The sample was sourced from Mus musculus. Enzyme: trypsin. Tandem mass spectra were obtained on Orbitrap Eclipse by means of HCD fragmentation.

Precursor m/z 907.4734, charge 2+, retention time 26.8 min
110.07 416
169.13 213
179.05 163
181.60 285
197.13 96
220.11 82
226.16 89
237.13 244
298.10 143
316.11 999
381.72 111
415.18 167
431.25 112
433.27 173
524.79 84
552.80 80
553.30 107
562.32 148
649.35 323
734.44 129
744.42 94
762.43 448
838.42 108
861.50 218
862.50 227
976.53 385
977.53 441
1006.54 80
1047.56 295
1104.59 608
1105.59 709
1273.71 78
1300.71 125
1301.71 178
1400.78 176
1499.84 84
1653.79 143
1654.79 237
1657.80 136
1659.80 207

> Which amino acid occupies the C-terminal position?
Cysteine, i.e. C.

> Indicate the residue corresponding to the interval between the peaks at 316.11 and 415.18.
A difference of 99.07 is observed; it matches valine (V), residue mass 99.07.

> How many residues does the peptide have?
A total of 14 residues.

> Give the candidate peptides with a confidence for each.
  [+304.2071]-QESIVDAGPVVVHC[+57.0215] [very high, 99%]

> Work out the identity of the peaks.
179.05 y1, 316.11 y2, 415.18 y3, 838.42 y8, 433.27 b1, 562.32 b2, 649.35 b3, 762.43 b4, 861.50 b5, 976.53 b6, 1047.56 b7, 1104.59 b8, 1300.71 b10, 298.10 y2-H2O, 744.42 b4-H2O, 734.44 a4, 169.13 int(PV-CO), 197.13 int(PV), 237.13 int(VH), 110.07 immonium H, 862.50 b5 isotope, 977.53 b6 isotope, 1105.59 b8 isotope, 1301.71 b10 isotope

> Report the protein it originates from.
Tyrosine-protein phosphatase non-receptor type 11 (Ptpn11, P35235), residues 446 to 459.

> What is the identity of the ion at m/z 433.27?
m/z 433.27 is b1: the first residue (Q), charge 1+.

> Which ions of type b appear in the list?
b1, b2, b3, b4, b5, b6, b7, b8 and b10.

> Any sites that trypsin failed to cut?
Zero.